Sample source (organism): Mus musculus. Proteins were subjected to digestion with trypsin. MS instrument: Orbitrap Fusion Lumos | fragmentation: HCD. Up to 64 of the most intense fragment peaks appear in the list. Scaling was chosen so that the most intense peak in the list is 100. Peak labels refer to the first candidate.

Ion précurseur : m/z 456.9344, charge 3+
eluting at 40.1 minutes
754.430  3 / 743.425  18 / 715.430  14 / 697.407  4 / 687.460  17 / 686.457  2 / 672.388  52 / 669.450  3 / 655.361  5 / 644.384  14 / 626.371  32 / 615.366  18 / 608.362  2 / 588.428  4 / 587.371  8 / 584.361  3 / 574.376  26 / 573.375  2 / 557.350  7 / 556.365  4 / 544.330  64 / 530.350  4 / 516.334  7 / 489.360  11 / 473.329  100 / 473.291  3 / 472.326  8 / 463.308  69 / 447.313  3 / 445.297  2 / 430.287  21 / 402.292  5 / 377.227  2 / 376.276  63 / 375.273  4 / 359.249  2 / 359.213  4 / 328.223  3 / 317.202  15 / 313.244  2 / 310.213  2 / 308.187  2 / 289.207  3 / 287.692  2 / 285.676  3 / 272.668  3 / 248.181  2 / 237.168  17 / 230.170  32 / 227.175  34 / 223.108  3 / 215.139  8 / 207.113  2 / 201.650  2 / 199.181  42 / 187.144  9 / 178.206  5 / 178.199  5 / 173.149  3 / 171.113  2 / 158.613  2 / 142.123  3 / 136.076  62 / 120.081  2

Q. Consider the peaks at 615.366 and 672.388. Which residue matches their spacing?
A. The peaks are 57.022 apart, matching glycine (G) with residue mass 57.021.

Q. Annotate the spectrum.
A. 376.276 (y1 +K[+229.1629]), 463.308 (y2 +S), 626.371 (y3 +Y), 697.407 (y4 +A), 754.430 (y5 +G), 317.202 (b1 +[+229.1629]-S), 430.287 (b2 +L), 544.330 (b3 +N), 615.366 (b4 +A), 672.388 (b5 +G), 743.425 (b6 +A), 359.249 (y1-NH3), 445.297 (y2-H2O), 608.362 (y3-H2O), 655.361 (b5-NH3), 289.207 (a1), 402.292 (a2), 516.334 (a3), 587.371 (a4), 715.430 (a6), 136.076 (imm(Y)), 230.170 (whole tag)

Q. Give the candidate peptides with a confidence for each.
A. [+229.1629]-SLNAGAYSK[+229.1629]
Estimated probability: 99%